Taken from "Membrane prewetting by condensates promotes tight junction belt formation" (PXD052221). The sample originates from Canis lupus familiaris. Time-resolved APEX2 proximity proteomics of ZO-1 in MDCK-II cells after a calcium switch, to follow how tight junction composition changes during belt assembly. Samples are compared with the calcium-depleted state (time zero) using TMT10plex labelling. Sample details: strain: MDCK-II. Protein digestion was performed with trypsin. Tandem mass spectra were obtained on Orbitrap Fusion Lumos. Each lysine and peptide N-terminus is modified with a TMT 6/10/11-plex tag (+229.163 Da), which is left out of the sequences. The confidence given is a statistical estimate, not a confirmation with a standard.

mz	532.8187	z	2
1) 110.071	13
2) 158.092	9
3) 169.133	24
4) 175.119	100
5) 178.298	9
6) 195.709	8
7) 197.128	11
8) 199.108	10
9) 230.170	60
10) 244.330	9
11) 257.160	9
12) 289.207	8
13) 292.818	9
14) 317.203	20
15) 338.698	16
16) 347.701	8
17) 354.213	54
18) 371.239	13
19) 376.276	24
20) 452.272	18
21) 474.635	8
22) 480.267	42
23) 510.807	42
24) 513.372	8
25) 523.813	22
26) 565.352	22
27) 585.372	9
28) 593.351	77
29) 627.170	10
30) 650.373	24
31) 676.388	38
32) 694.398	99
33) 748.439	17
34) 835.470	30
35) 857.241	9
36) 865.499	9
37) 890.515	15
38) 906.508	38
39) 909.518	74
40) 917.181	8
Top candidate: SYLTPVR
Certainty: 0.95
Next best: none found
Modifications: only the fixed ones
Precursor mass error: -0.0 ppm
Explained intensity: 66%
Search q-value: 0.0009
Neutral mass: 1063.623 Da
Order taken from the database: P5-V6
Peak annotations: y1-NH3 at 158.09, internal PV-CO at 169.13, y1 at 175.12, internal PV at 197.13, internal TP at 199.11, intact tag at 230.17, y2-NH3 at 257.16, a1 at 289.21, b1 at 317.20, y3-NH3 at 354.21, y3 at 371.24, a2 at 452.27, b2 at 480.27, parent-H2O^2+ at 523.81, a3 at 565.35, y5 at 585.37, b3 at 593.35, b4-H2O at 676.39, b4 at 694.40, y6 at 748.44, b6 at 890.52